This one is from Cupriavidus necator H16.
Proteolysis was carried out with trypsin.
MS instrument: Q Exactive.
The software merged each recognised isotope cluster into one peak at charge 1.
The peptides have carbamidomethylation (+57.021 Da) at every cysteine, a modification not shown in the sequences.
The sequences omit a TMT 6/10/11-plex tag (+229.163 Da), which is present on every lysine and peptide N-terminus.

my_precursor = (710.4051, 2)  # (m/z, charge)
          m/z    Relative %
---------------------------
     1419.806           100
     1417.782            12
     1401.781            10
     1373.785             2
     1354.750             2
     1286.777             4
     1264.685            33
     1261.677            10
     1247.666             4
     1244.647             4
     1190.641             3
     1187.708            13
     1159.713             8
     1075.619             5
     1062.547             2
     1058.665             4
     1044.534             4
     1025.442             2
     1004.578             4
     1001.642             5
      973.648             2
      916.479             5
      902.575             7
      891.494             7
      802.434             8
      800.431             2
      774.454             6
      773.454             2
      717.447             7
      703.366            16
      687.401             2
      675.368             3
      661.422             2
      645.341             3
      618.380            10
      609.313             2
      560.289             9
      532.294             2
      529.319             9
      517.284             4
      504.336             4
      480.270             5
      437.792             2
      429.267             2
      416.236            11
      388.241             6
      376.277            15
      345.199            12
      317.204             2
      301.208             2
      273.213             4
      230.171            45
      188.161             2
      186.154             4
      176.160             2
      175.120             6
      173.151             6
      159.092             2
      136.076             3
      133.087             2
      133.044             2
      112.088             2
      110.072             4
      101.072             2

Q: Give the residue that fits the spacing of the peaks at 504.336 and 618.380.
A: Taking the difference yields 114.044, in agreement with asparagine (N), residue mass 114.043.

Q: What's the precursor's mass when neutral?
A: 1418.796 Da. Working: subtract the proton mass 1.00728 from the m/z, then multiply by 2.

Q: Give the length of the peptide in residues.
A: The peptide is 8 residues long.

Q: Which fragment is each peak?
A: imm(Q) 101.072; imm(R-NH3) 112.088; whole tag 230.171; a1 317.204; b1 345.199; y1 376.277; y2 504.336; y3 618.380; b4 703.366; y4 717.447; a5 774.454; b5 802.434; b6 916.479; b7 1044.534; y7 1075.619; prec 1419.806

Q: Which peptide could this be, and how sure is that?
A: DRMAVNQK
Confidence: 90%

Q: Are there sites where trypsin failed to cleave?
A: 1, C-terminal to R2.